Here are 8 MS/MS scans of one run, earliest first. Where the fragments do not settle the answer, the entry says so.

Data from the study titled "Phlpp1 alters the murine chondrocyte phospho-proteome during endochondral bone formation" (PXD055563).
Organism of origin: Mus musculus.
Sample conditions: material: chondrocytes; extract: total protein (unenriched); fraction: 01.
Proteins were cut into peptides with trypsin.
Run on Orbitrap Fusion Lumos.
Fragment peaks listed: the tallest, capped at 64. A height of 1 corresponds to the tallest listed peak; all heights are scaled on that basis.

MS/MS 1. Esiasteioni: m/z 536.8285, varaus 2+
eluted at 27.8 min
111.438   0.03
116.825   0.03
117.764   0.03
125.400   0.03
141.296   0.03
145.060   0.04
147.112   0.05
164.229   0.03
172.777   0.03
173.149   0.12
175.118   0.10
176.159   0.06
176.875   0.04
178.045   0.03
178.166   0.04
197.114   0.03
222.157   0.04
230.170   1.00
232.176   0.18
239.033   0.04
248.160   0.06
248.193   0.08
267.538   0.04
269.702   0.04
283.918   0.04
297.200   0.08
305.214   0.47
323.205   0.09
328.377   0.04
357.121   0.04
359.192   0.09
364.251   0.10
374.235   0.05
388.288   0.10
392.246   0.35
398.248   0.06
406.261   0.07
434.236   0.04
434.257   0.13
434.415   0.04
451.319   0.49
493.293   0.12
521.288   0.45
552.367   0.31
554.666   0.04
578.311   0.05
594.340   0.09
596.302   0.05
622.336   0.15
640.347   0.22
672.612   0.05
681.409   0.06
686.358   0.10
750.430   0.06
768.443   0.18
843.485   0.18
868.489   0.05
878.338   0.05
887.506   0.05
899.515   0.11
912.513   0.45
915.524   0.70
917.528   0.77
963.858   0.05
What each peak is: no ion series assigned
Best match: not identified

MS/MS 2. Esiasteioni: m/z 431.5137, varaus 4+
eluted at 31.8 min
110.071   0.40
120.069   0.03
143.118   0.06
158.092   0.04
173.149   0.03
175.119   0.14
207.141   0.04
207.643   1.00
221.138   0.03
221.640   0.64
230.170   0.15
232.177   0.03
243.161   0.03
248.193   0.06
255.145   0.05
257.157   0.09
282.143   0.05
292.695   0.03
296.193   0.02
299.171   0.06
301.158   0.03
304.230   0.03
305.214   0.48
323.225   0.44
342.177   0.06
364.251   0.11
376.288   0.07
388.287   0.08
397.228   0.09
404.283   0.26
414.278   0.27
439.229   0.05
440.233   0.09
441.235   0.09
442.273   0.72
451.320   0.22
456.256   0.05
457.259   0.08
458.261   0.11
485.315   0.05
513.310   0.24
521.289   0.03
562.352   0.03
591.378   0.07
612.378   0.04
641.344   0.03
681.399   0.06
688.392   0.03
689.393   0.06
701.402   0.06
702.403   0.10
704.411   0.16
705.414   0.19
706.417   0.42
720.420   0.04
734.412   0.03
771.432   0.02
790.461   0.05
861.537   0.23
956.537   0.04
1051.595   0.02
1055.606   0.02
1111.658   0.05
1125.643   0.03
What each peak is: no ion series assigned
Best match: no confident match

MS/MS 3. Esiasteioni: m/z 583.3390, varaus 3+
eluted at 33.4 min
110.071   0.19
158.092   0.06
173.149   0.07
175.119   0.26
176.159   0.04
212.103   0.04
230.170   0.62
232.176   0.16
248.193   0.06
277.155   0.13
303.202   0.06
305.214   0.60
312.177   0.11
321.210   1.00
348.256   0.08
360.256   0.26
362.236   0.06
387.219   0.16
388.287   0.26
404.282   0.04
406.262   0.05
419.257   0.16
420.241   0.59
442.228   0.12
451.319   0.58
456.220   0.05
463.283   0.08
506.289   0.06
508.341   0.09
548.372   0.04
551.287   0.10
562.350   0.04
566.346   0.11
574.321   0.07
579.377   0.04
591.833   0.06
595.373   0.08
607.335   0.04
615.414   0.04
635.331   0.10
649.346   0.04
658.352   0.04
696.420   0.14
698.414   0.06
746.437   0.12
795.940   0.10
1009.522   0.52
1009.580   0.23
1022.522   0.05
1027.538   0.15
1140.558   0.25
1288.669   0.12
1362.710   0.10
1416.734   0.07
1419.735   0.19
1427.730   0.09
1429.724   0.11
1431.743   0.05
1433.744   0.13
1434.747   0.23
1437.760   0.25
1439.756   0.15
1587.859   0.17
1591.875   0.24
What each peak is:
ion	m/z
y1	451.319
y2	566.346
b1	419.257
b2	506.289
b3	635.331
b5 2+	591.833
b6 2+	649.346
a3	607.335
intact tag	305.214
Best match: [+304.2071]-NSEK[+304.2071]DDK[+304.2071]
Match confidence: 75%
Runners-up: none found

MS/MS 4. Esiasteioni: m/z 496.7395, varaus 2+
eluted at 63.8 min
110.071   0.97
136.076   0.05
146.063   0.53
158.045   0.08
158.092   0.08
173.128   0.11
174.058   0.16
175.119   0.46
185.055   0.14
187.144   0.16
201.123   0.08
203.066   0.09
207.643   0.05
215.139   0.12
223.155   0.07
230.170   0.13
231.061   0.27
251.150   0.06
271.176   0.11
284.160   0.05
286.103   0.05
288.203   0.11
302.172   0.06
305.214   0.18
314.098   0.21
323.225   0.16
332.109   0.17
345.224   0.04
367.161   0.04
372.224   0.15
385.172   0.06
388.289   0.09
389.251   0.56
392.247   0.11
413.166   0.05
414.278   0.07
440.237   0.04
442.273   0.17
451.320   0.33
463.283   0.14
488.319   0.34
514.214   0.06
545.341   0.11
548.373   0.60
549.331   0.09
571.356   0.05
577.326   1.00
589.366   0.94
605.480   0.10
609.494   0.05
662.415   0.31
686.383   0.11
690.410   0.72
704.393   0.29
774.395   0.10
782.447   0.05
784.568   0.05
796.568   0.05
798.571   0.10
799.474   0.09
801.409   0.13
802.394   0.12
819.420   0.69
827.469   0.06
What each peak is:
ion	m/z
y1	175.119
y2	288.203
y4	488.319
y6	704.393
y7	819.420
b1	174.058
y1-NH3	158.092
y2-NH3	271.176
y6-H2O	686.383
y7-H2O	801.409
y7-NH3	802.394
a1	146.063
DES-H2O internal	314.098
DES internal	332.109
Best match: [+42.0106]-MDESSILR
Match confidence: 80%
Runners-up: none found

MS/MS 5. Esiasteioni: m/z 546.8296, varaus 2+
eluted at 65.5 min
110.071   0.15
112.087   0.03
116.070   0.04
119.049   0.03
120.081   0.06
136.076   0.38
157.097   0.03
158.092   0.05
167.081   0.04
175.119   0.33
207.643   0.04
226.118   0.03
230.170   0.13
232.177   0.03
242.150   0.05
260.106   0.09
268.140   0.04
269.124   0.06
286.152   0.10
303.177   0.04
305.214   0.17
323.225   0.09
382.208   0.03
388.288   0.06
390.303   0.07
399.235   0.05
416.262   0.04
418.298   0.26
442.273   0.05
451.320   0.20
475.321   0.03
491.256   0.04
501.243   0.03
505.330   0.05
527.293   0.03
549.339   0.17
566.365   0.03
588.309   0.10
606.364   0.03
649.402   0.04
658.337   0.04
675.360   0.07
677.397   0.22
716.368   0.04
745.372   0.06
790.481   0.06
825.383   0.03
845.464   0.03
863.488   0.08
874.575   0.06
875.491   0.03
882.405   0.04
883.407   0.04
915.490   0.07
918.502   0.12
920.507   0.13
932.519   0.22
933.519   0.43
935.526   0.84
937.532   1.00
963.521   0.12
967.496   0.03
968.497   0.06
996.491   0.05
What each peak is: no ion series assigned
Best match: unidentified

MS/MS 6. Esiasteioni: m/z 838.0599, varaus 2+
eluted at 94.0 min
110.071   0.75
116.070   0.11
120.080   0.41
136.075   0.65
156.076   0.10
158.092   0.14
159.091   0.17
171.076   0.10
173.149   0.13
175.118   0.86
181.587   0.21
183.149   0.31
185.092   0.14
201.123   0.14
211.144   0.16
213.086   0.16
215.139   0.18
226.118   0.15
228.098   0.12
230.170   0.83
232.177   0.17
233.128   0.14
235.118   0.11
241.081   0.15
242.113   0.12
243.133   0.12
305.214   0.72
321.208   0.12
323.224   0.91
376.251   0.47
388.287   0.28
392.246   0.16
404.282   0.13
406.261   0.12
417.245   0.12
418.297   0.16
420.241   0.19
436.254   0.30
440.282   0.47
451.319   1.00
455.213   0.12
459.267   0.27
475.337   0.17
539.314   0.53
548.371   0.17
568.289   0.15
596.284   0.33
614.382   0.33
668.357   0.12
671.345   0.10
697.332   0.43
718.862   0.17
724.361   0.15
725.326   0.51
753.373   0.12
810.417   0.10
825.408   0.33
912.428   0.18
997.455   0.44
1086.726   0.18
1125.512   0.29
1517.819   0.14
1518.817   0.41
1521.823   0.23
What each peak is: no ion series assigned
Best match: unassigned

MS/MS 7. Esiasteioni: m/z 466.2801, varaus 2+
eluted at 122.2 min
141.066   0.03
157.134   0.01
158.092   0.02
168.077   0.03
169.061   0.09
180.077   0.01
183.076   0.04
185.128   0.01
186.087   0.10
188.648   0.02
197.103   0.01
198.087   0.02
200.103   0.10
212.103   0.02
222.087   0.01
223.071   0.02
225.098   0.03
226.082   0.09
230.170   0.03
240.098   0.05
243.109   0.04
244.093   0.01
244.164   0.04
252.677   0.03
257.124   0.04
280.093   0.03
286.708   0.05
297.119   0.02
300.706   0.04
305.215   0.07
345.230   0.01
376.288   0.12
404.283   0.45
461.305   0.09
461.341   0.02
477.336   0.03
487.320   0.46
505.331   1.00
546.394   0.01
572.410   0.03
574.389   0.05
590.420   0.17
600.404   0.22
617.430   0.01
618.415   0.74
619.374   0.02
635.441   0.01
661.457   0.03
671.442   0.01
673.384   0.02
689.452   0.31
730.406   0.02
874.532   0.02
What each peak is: no ion series assigned
Best match: unassigned

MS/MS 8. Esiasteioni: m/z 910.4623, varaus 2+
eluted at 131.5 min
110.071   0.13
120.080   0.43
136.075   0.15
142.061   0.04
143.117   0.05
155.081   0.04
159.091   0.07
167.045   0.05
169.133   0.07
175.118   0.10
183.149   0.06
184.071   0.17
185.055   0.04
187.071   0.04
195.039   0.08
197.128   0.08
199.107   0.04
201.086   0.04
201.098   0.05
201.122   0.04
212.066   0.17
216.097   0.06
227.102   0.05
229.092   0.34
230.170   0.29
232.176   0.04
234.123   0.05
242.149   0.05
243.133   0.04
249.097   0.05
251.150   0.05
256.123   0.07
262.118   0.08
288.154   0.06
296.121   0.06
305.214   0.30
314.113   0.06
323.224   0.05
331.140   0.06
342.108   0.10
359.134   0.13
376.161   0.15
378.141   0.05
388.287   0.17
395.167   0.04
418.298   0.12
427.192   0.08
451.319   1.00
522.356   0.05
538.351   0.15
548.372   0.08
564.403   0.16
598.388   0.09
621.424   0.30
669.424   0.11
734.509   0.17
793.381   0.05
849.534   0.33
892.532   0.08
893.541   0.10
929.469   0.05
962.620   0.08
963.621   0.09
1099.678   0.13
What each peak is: no ion series assigned
Best match: no reliable match